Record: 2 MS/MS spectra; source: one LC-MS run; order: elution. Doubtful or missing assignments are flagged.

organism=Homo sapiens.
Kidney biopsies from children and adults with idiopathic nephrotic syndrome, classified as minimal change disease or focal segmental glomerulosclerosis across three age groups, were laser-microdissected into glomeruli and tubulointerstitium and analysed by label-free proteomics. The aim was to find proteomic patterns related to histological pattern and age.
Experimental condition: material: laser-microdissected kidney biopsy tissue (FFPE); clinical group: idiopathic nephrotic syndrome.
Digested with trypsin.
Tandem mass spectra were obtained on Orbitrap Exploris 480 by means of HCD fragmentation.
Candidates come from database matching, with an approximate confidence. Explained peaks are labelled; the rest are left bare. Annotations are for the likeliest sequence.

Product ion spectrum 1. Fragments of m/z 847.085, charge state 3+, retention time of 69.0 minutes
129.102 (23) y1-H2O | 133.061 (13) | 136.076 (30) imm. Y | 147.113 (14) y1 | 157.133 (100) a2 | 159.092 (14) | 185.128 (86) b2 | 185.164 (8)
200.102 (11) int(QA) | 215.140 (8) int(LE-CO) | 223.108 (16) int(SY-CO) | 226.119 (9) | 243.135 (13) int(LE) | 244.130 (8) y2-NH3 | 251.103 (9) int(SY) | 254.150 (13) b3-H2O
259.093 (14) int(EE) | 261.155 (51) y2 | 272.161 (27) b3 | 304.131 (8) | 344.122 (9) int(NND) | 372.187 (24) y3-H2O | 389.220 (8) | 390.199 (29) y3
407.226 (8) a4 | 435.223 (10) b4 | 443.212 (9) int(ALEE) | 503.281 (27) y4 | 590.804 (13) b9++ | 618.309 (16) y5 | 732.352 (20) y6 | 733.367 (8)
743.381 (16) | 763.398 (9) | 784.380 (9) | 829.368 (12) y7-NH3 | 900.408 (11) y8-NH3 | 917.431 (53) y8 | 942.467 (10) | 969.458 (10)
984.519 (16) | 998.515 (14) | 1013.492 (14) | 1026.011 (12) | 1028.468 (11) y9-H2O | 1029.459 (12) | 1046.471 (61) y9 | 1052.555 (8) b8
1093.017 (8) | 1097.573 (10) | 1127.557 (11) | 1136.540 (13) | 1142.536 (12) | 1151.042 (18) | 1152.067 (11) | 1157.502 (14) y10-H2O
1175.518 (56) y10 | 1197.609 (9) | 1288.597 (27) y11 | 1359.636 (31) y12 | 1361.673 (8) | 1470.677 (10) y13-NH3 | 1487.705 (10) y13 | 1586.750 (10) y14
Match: LASYLDK(+162.05)VQALEEANNDLENK
Confidence: 90%

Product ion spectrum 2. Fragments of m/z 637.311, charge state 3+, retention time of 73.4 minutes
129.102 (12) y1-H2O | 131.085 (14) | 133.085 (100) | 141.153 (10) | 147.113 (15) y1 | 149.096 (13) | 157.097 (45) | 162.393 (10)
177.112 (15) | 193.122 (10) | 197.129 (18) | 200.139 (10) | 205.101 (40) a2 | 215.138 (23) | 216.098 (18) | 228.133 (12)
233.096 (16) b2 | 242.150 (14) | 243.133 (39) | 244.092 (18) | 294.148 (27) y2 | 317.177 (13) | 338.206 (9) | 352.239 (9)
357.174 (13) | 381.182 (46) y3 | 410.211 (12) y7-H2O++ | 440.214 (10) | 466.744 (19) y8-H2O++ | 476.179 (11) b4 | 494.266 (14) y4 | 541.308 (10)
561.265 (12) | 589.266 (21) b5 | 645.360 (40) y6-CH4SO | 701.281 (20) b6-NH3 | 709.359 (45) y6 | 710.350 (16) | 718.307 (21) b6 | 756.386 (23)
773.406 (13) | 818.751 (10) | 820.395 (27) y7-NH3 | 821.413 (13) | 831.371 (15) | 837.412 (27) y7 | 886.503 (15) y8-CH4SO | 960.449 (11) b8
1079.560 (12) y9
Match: TMQN(+0.98)LEIELQSQLSM(+15.99)K
Confidence: 65%
Alternatives: TMQ(+0.98)NLEIELQSQLSM(+15.99)K 35%
Positional isomers that this scan does not fully resolve.